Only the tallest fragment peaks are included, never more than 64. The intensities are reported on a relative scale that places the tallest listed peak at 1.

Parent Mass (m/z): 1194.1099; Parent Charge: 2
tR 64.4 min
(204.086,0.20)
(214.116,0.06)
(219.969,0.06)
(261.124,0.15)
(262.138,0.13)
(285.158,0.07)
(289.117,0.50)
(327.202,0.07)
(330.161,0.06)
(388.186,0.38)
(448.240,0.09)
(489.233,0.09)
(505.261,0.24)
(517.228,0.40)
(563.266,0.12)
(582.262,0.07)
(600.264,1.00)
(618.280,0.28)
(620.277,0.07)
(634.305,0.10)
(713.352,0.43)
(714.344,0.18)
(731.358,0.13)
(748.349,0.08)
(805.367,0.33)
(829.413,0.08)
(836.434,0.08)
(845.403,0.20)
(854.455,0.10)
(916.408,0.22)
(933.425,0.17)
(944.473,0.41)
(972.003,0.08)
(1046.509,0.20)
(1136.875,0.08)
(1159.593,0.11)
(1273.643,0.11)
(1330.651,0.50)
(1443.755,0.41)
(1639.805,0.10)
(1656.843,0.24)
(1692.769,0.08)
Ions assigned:
ion	m/z
y2	262.138
y4	448.240
y5	563.266
y6	634.305
y7	748.349
y8	805.367
y9	933.425
y10	1046.509
y11	1159.593
y12	1273.643
y13	1330.651
y14	1443.755
y16	1656.843
b2	289.117
b3	388.186
b4	517.228
b5	618.280
b6	731.358
b7	845.403
b8	944.473
y9-NH3	916.408
y16-NH3	1639.805
b5-H2O	600.264
b6-H2O	713.352
a2	261.124
a4	489.233
internal NV	214.116
internal LGN	285.158
internal INV	327.202
Candidates, best first:
#1 [+26.0157]-FDVETINVLGNIIQGNADSVDK (fairly high, 90%)
PTMs: an acetaldehyde adduct on the N-terminus
Calculated monoisotopic mass: 2386.2016 Da
Mass error: +1.5 ppm
Bonds covered: 18 of 21
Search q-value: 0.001
Species: Drosophila melanogaster
Neutral mass: 2386.205 Da

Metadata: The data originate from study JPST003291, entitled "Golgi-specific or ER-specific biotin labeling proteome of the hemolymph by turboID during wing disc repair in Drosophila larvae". Species: Drosophila melanogaster. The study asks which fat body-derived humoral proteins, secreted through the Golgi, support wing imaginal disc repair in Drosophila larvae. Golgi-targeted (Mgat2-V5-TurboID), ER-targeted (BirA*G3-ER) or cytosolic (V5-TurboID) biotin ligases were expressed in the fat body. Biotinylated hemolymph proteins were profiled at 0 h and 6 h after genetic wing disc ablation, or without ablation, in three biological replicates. Conditions of this sample: material: larval hemolymph; genotype: fat body Mgat2-V5-TurboID (Golgi-targeted); treatment: wing disc ablation. The protease used was trypsin. The peptide ions were fragmented by HCD; the mass spectrometer was Q Exactive.